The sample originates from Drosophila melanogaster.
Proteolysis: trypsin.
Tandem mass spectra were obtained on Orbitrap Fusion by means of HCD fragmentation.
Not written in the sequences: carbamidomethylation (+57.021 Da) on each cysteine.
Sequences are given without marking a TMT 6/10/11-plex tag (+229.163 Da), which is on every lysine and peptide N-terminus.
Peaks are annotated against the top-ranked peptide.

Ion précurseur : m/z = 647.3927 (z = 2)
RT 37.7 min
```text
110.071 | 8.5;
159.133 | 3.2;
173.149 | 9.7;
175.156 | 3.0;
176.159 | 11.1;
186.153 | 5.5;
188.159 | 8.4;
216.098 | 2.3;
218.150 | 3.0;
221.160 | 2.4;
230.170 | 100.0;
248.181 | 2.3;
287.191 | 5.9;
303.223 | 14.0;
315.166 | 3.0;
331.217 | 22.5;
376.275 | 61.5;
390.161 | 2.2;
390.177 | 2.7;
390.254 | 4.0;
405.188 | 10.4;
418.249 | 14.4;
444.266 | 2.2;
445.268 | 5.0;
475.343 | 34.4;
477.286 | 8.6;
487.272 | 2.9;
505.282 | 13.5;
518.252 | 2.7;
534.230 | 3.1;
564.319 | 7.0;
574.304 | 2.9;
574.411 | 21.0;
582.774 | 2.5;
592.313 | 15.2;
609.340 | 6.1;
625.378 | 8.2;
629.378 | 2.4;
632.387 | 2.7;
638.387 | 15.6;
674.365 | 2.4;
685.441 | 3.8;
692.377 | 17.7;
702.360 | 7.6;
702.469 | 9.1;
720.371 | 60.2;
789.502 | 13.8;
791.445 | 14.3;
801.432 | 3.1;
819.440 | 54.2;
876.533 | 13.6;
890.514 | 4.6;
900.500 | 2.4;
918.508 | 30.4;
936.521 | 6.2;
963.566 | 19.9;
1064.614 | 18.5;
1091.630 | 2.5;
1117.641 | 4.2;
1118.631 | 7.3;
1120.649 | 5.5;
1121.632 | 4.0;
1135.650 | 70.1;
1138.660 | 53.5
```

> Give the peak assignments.
* 376.275 = y1
* 475.343 = y2
* 574.411 = y3
* 702.469 = y4
* 789.502 = y5
* 876.533 = y6
* 963.566 = y7
* 331.217 = b1
* 418.249 = b2
* 505.282 = b3
* 592.313 = b4
* 720.371 = b5
* 819.440 = b6
* 918.508 = b7
* 685.441 = y4-NH3
* 487.272 = b3-H2O
* 574.304 = b4-H2O
* 702.360 = b5-H2O
* 801.432 = b6-H2O
* 900.500 = b7-H2O
* 303.223 = a1
* 390.254 = a2
* 477.286 = a3
* 564.319 = a4
* 692.377 = a5
* 791.445 = a6
* 890.514 = a7
* 638.387 = parent-H2O^2
* 216.098 = internal SQ
* 315.166 = internal SQV
* 390.161 = internal SSSQ
* 230.170 = tag ion

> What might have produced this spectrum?
TSSSQVVK
Estimated confidence: near certain, 99%

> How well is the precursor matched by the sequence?
Calculated m/z 647.3926 implies an error of +0.2 ppm.